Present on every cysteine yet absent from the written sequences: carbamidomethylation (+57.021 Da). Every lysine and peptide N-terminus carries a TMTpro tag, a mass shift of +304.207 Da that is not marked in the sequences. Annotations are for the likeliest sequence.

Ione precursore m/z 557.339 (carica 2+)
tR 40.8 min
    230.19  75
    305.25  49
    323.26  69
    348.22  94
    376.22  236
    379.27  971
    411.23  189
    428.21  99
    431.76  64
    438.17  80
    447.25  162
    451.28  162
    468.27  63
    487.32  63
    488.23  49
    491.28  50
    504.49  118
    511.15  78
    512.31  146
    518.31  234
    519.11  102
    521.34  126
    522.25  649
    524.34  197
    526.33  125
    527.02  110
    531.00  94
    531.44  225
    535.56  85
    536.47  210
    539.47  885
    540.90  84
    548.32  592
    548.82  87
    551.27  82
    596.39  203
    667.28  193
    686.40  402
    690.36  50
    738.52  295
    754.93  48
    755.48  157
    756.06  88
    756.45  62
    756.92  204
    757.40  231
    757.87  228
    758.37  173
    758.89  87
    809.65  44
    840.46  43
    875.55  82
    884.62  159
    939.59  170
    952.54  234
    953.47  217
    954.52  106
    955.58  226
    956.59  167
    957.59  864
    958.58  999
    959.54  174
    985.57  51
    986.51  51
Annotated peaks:
* 348.22 = a1
* 376.22 = b1
* 411.23 = y4-17
* 428.21 = y4
* 447.25 = b2
* 518.31 = b3
* 548.32 = precursor-18(2+)
* 596.39 = y6
* 667.28 = y7
* 686.40 = b5
* 738.52 = y8
* 755.48 = a6
* 840.46 = b7
* 939.59 = b8
Ranking: {"AAAPAPGVR": 0.99}
PTMs: only the fixed ones
Monoisotopic mass: 1112.6627 Da
Share of listed intensity explained: 24%
Bonds covered: 6 of 8
Protein match: Polysaccharide lyase, family 8 (KY5_6364, A0A291QIH0)
Order taken from the database: P4-A5, P6-G7

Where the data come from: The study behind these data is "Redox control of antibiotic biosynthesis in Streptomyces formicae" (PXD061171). The biological source of the sample is Streptomyces formicae. Experimental condition: material: whole-cell biomass; medium: SFM agar; time: 5 days growth. The sample was digested using trypsin. Note that the data were acquired on Orbitrap Eclipse with CID fragmentation. Expect fragment mass errors of up to 0.5 m/z.